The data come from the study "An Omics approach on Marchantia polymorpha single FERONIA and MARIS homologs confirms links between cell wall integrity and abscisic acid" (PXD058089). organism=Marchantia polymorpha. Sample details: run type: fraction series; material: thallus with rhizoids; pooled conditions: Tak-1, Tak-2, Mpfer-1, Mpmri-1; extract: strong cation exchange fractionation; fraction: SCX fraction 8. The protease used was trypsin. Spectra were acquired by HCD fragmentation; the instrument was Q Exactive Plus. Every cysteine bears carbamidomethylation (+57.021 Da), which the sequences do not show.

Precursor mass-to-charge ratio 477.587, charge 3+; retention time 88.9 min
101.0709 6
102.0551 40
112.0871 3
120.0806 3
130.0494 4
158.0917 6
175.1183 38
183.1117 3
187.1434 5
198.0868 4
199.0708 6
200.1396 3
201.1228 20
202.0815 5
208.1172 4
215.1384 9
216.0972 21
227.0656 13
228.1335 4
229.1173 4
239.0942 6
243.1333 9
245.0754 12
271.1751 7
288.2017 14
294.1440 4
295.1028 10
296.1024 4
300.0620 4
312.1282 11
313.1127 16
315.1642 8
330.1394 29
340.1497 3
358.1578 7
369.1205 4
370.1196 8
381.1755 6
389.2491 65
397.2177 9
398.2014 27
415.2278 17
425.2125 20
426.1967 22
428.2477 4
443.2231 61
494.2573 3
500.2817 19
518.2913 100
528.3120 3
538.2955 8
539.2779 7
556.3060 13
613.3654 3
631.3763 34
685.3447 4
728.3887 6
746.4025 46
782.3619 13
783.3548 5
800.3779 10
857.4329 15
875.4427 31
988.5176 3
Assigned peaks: 175.1183 is y(1) | 288.2017 is y(2) | 389.2491 is y(3) | 518.2913 is y(4) | 631.3763 is y(5) | 746.4025 is y(6) | 875.4427 is y(7) | 988.5176 is y(8) | 216.0972 is b(2) | 330.1394 is b(3) | 443.2231 is b(4) | 556.3060 is b(5) | 685.3447 is b(6) | 800.3779 is b(7) | 158.0917 is y(1)-17 | 271.1751 is y(2)-17 | 500.2817 is y(4)-18 | 613.3654 is y(5)-18 | 728.3887 is y(6)-18 | 857.4329 is y(7)-18 | 198.0868 is b(2)-18 | 199.0708 is b(2)-17 | 312.1282 is b(3)-18 | 313.1127 is b(3)-17 | 425.2125 is b(4)-18 | 426.1967 is b(4)-17 | 538.2955 is b(5)-18 | 539.2779 is b(5)-17 | 782.3619 is b(7)-18 | 783.3548 is b(7)-17 | 101.0709 is a(1) | 415.2278 is a(4) | 528.3120 is a(5) | 187.1434 is TL-28 internal | 200.1396 is NI-28 internal | 201.1228 is DL-28 internal | 202.0815 is SN internal | 215.1384 is TL internal | 227.0656 is ED-18 internal | 228.1335 is NI internal | 229.1173 is DL internal | 243.1333 is LE internal | 245.0754 is ED internal | 315.1642 is SNI internal | 340.1497 is LED-18 internal | 358.1578 is LED internal | 428.2477 is SNIL internal | 102.0551 is immonium E | 112.0871 is immonium R-17
What it could be: {"QSNILEDLETLR": "high, 99%"}
Mods: none | Monoisotopic mass: 1429.7413 Da | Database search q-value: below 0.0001 | Neutral mass: 1429.739 Da | Order not fixed by the main ion series: Q1-S2